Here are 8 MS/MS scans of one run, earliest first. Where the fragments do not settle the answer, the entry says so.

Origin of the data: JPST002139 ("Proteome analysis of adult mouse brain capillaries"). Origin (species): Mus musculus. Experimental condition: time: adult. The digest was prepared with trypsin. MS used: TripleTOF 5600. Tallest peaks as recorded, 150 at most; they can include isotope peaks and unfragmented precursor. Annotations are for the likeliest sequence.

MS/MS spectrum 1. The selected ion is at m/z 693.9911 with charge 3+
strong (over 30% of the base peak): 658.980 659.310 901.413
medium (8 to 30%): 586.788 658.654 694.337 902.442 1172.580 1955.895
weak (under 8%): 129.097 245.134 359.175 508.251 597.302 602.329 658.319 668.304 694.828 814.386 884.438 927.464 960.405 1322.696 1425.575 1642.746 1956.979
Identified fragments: none made
Plausible peptides: no confident match

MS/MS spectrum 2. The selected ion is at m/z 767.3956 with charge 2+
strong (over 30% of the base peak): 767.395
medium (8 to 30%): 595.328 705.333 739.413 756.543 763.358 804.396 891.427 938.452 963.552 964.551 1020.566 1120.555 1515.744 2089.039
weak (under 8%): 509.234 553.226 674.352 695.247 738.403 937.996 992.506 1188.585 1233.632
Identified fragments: none made
Plausible peptides: unknown

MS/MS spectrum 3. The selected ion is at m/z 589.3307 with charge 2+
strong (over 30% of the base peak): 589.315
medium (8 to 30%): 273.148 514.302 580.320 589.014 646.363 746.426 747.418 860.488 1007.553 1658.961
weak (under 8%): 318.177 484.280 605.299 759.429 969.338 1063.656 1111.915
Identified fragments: 860.488 (y10) | 1007.553 (y11) | 318.177 (b3) | 646.363 (b7) | 514.302 (b5-H2O) | 580.320 (parent-H2O^2)
Plausible peptides:
  VAFITGGGTGLGK, probability 0.75

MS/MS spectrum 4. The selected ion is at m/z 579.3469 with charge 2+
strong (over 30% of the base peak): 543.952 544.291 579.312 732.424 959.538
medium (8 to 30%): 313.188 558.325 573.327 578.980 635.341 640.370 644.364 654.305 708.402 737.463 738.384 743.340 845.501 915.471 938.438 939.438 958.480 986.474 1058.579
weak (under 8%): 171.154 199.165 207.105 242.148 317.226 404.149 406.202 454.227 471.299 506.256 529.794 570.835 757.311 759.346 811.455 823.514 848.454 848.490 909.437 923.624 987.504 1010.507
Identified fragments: 732.424 (y7) | 845.501 (y8) | 959.538 (y9) | 313.188 (b3) | 570.835 (parent-NH3^2)
Plausible peptides:
  VVNISSLQGLK, probability 0.60

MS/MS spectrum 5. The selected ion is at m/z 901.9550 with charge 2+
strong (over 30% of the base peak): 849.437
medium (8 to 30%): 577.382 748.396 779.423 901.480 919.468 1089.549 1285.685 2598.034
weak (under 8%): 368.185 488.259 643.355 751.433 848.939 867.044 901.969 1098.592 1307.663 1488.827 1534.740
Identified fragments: none made
Plausible peptides: no confident match

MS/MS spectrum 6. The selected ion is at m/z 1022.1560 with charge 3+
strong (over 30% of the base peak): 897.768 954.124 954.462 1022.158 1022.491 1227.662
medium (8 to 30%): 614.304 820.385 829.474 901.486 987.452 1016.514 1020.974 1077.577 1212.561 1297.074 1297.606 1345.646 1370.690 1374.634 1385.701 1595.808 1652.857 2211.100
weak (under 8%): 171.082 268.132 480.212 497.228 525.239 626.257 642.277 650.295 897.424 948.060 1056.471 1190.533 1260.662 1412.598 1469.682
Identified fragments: none made
Plausible peptides: no confident match

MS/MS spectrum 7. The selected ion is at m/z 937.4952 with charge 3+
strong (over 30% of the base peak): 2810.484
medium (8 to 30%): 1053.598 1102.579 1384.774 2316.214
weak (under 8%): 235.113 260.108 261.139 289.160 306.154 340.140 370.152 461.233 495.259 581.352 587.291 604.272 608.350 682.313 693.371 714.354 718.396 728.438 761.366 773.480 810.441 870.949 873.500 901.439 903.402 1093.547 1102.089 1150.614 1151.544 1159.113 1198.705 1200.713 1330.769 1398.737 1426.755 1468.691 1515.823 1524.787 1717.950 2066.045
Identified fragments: 289.160 (y3) | 728.438 (y7) | 1053.598 (y10) | 1384.774 (y13) | 1717.950 (y16) | 2066.045 (y19) | 1102.089 (y20^2) | 2316.214 (y21) | 810.441 (y22^3) | 495.259 (b4) | 608.350 (b5) | 1093.547 (b9) | 1426.755 (b12) | 587.291 (b10-NH3^2) | 1398.737 (a12) | 2810.484 (parent)
Plausible peptides:
  YAFLLHGYQPVHPSFPVEVLINGGR, probability 0.90
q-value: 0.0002; Source protein: Laminin subunit alpha-5 (Lama5, Q61001); Organism: Mus musculus; Order taken from the database: Y1-F3, G7-Q9, P10-H12, P13-F15, P16-E18, V19-N22, G23-R25

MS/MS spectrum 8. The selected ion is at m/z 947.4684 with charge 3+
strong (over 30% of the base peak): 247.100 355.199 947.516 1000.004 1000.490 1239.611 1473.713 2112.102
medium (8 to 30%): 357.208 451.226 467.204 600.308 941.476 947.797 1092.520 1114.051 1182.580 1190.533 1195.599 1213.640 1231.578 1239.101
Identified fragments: 1473.713 (y13) | 1000.004 (y18^2) | 2112.102 (y19) | 1114.051 (y20^2) | 1195.599 (y21^2) | 1239.101 (y22^2) | 451.226 (b4) | 941.476 (parent-H2O^3) | 1239.611 (y22^2 M+1)
Plausible peptides:
  YTVSYDIPVETVDSDLM(+15.99)SHADIIIK, probability 0.90
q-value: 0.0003; Source protein: Laminin subunit alpha-1 (Lama1, P19137); Organism: Mus musculus; Order taken from the database: Y1-V3, P8-V12, D13-K25